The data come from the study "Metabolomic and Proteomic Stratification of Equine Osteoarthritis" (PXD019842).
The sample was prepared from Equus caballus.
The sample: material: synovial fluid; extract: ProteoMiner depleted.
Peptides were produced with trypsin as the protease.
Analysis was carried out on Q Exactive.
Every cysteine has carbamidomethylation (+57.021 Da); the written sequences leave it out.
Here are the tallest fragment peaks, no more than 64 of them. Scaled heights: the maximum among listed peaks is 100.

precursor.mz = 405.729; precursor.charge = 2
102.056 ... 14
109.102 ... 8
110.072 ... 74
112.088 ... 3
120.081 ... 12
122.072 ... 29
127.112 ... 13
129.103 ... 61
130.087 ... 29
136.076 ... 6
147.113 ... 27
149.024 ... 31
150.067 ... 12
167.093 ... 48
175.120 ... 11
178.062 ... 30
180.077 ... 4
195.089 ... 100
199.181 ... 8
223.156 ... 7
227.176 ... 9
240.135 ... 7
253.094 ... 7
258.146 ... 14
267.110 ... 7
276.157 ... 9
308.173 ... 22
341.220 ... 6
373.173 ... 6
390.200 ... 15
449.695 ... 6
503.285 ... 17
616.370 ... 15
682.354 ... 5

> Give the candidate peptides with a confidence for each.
{"GHILNEK": "near certain"}

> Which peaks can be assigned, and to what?
195.089 -> b2 | 110.072 -> H immonium | 129.103 -> y1-H2O | 167.093 -> a2 | 130.087 -> y1-NH3 | 147.113 -> y1 | 308.173 -> b3 | 503.285 -> y4 | 616.370 -> y5 | 390.200 -> y3 | 102.056 -> E immonium | 258.146 -> y2-H2O | 227.176 -> internal-IL | 276.157 -> y2 | 199.181 -> internal-IL-CO | 373.173 -> y3-NH3 | 341.220 -> internal-ILN